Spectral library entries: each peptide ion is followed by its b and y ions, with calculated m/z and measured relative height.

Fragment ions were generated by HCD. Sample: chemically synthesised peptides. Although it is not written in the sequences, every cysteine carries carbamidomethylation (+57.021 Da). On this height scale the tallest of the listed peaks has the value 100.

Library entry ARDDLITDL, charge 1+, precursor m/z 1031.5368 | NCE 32
900.4421, 100 (b8)
458.1994, 81 (b4)
571.2834, 16 (b5)
343.1725, 13 (b3)
228.1455, 9 (b2)
684.3675, 9 (b6)
785.4152, 7 (b7)
348.1765, 2 (y3)
247.1288, 2 (y2)

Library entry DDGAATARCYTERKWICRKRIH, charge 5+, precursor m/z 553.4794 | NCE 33
231.0612, 100 (b2)
156.0768, 49 (y1)
288.0826, 37 (b3)
484.9542, 10 (y10 3+)
648.8771, 5 (y9 2+)
269.1608, 5 (y2)
359.1198, 5 (b4)
669.3489, 4 (y14 3+)
561.6510, 3 (y12 3+)
778.7443, 2 (y17 3+)
491.7900, 2 (y7 2+)
355.2326, 2 (y5 2+)
527.9684, 1 (y11 3+)
435.2480, 1 (y6 2+)
425.2619, 1 (y3)
432.9205, 1 (y9 3+)

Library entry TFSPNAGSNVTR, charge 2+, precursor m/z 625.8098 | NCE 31
458.2358, 100 (y9 2+)
915.4643, 58 (y9)
249.1234, 44 (b2)
633.3315, 42 (y6)
1002.4963, 42 (y10)
501.7518, 40 (y10 2+)
704.3686, 30 (y7)
818.4115, 23 (y8)
336.1554, 15 (b3)
576.3100, 7 (y5)
175.1190, 6 (y1)
276.1666, 6 (y2)
489.2780, 4 (y4)
409.7094, 3 (y8 2+)
375.2350, 2 (y3)
575.2860, 2 (y11 2+)
618.2882, 2 (b6)
547.2511, 1 (b5)
352.6879, 1 (y7 2+)

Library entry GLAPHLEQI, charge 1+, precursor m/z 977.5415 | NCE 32
736.3988, 100 (y6)
589.3456, 51 (b6)
718.3882, 50 (b7)
476.2616, 47 (b5)
846.4468, 27 (b8)
639.3461, 23 (y5)
807.4359, 15 (y7)
242.1499, 10 (b3)
339.2027, 7 (b4)
260.1605, 6 (y2)
502.2871, 5 (y4)
171.1128, 3 (b2)

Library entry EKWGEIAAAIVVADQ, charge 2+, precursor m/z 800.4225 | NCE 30
147.0764, 100 (y1)
262.1034, 95 (y2)
956.4836, 42 (b9)
1069.5676, 39 (b10)
333.1405, 39 (y3)
1168.6361, 31 (b11)
432.2089, 26 (y4)
535.2875, 16 (b10 2+)
478.7455, 15 (b9 2+)
885.4465, 13 (b8)
531.2773, 11 (y5)
743.3723, 10 (b6)
1267.7045, 10 (b12)
814.4094, 10 (b7)
584.8217, 9 (b11 2+)
1338.7416, 6 (b13)
630.2882, 5 (b5)
1453.7686, 5 (b14)
443.2269, 4 (b8 2+)
258.1448, 4 (b2)
444.2242, 4 (b3)
644.3614, 3 (y6)
727.3879, 2 (b14 2+)
501.2456, 2 (b4)
857.4727, 2 (y9)
634.3559, 2 (b12 2+)
786.4356, 2 (y8)
669.8745, 1 (b13 2+)

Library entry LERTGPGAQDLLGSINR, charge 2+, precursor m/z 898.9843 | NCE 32
772.4676, 100 (y7)
1025.5011, 96 (b10)
777.9210, 59 (y15 2+)
175.1190, 49 (y1)
1398.7335, 27 (y14)
399.2350, 25 (b3)
546.2994, 23 (y5)
1297.6859, 20 (y13)
1240.6644, 18 (y12)
659.3835, 15 (y6)
513.2542, 15 (b10 2+)
887.4945, 14 (y8)
1251.6692, 14 (b12)
1622.8496, 14 (b16)
1015.5531, 12 (y9)
1138.5851, 11 (b11)
243.1339, 11 (b2)
489.2780, 9 (y4)
1143.6117, 9 (y11)
620.8359, 9 (y12 2+)
500.2827, 8 (b4)
557.3042, 8 (b5)
1086.5902, 8 (y10)
910.4741, 8 (b9)
569.7962, 7 (b11 2+)
289.1619, 7 (y2)
1395.7227, 7 (b14)
1308.6907, 6 (b13)
782.4155, 6 (b8)
402.2459, 5 (y3)
711.3784, 4 (b7)
649.3466, 4 (y13 2+)
1508.8068, 4 (b15)
842.4423, 3 (y16 2+)
699.8704, 2 (y14 2+)
626.3383, 2 (b12 2+)

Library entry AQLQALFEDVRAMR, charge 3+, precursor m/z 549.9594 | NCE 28
724.8876, 100 (y12 2+)
668.3455, 46 (y11 2+)
604.3162, 37 (y10 2+)
200.1030, 30 (b2)
568.7977, 15 (y9 2+)
316.6867, 11 (y5 2+)
512.2557, 10 (y8 2+)
313.1870, 7 (b3)
632.3661, 3 (y5)
175.1190, 2 (y1)
438.7214, 2 (y7 2+)
441.2456, 1 (b4)
374.2001, 1 (y6 2+)
788.9169, 1 (y13 2+)
625.3668, 1 (b6)
377.1966, 1 (y3)

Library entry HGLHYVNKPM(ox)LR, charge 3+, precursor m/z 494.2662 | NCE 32
532.2912, 100 (y4)
445.2306, 93 (b4)
304.6506, 61 (b5 2+)
774.4291, 43 (y6)
608.2939, 42 (b5)
308.1717, 29 (b3)
195.0876, 22 (b2)
587.3135, 21 (y9 2+)
707.3624, 20 (b6)
354.1848, 20 (b6 2+)
672.3663, 19 (y11 2+)
175.1190, 18 (y1)
223.1190, 16 (b4 2+)
821.4053, 16 (b7)
873.4975, 15 (y7)
411.2063, 14 (b7 2+)
266.6492, 14 (y4 2+)
660.3862, 11 (y5)
475.2538, 11 (b8 2+)
518.7841, 8 (y8 2+)
1036.5608, 8 (y8)
387.7182, 8 (y6 2+)
437.2524, 7 (y7 2+)
330.6967, 6 (y5 2+)
435.2384, 5 (y3)
288.2030, 5 (y2)
643.8555, 4 (y10 2+)
653.8399, 3 (b11 2+)
949.5002, 3 (b8)

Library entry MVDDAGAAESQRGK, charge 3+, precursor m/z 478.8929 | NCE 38
775.4057, 100 (y7)
575.3260, 74 (y5)
704.3686, 67 (y6)
903.4643, 67 (y9)
846.4428, 35 (y8)
487.7543, 23 (y10 2+)
452.2358, 22 (y9 2+)
388.2065, 18 (y7 2+)
974.5014, 16 (y10)
231.1162, 14 (b2)
423.7250, 10 (y8 2+)
602.7812, 9 (y12 2+)
488.2939, 9 (y4)
360.2354, 8 (y3)
545.2678, 7 (y11 2+)
1089.5283, 7 (y11)
352.6879, 5 (y6 2+)
652.3155, 4 (y13 2+)
288.1666, 4 (y5 2+)
147.1128, 4 (y1)
1204.5553, 4 (y12)
461.1701, 2 (b4)
346.1431, 2 (b3)

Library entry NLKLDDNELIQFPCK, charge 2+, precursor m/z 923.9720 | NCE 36
404.1962, 100 (y3)
307.1435, 43 (y2)
551.2646, 29 (y4)
228.1343, 14 (b2)
469.3133, 10 (b4)
147.1128, 8 (y1)
679.3232, 7 (y5)
1055.5367, 7 (b9)
942.4527, 7 (b8)
792.4073, 7 (y6)
699.3672, 6 (b6)
356.2292, 6 (b3)
813.4101, 5 (b7)
1491.7148, 5 (y12)

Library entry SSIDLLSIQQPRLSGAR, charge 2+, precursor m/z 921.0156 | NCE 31
719.9281, 100 (y13 2+)
175.1190, 23 (y1)
403.1823, 20 (b4)
516.2664, 13 (b5)
756.4475, 7 (y7)
606.8440, 6 (y11 2+)
503.2936, 6 (y5)
663.3860, 6 (y12 2+)
390.2096, 5 (y4)
506.7859, 4 (y9 2+)
716.3825, 4 (b7)
563.3280, 4 (y10 2+)
629.3505, 4 (b6)
175.0713, 4 (b2)
1212.6808, 3 (y11)
303.1775, 3 (y3)
957.5251, 3 (b9)